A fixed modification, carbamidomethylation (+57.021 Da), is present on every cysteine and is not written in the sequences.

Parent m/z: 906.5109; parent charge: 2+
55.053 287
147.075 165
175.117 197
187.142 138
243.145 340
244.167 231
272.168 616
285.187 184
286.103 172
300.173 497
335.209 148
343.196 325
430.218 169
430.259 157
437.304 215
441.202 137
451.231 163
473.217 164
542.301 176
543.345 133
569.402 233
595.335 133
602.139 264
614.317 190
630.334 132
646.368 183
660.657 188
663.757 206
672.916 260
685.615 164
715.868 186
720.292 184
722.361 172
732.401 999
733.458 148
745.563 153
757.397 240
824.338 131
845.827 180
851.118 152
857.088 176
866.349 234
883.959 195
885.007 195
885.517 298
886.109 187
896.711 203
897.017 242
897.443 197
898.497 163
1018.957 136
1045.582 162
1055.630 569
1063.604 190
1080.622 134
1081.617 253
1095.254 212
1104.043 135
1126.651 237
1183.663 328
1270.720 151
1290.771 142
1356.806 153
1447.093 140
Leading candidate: LWAK(+43.01)SGAPLIPLAEFR
Estimated confidence: 90%
Mods: carbamylation on K4 | Chemical formula: C86H134N22O21 | Precursor error: -1.2 ppm | Bonds covered: 9 of 15 | Neutral mass: 1811.007 Da | Residues whose order the peaks leave open: L1-W2, A3-K4, P8-I10, P11-L12, E14-F15
What each peak is: 732.40 [y6] | 1055.63 [y9] | 300.17 [b2] | 1183.66 [y11] | 757.40 [b7] | 1126.65 [y10] | 175.12 [y1] | 1063.60 [b10-NH3] | 542.30 [b4] | 451.23 [y3] | 1270.72 [y12] | 1290.77 [b12] | 1080.62 [b10]

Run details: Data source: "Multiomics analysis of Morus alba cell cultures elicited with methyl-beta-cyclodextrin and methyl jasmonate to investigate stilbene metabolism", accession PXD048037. Sample origin: Morus alba. Sample details: material: suspension culture cells; extract: total protein, phenol extraction, tryptic digest. For digestion, trypsin was used. Precursors were fragmented using CID; instrument: 6550 iFunnel Q-TOF LC/MS.